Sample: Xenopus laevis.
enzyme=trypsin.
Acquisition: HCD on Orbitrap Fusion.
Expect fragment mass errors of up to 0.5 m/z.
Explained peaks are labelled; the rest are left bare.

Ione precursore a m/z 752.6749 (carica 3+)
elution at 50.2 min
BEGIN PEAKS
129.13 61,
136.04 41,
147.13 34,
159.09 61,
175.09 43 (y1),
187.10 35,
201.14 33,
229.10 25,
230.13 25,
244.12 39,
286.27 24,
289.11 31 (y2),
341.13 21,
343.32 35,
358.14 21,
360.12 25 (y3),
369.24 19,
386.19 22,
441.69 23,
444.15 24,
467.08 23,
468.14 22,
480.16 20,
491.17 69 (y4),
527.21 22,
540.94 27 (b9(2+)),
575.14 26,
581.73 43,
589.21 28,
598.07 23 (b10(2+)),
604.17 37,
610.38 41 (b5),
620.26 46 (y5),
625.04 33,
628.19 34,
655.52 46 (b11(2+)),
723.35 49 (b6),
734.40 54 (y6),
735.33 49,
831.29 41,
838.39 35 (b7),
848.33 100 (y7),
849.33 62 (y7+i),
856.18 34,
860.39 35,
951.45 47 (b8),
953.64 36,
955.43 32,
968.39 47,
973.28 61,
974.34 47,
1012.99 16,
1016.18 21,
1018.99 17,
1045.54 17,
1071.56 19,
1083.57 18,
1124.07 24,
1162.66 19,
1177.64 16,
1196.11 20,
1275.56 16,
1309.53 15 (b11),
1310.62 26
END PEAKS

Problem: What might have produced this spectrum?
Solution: INNMHLDIENDVNNEMANR (confident, 99%)

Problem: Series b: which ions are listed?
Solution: b5, b6, b7, b8, b9, b10 and b11.

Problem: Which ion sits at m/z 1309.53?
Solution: m/z 1309.53 corresponds to b11, i.e. the first 11 residues (INNMHLDIEND), charge 1+.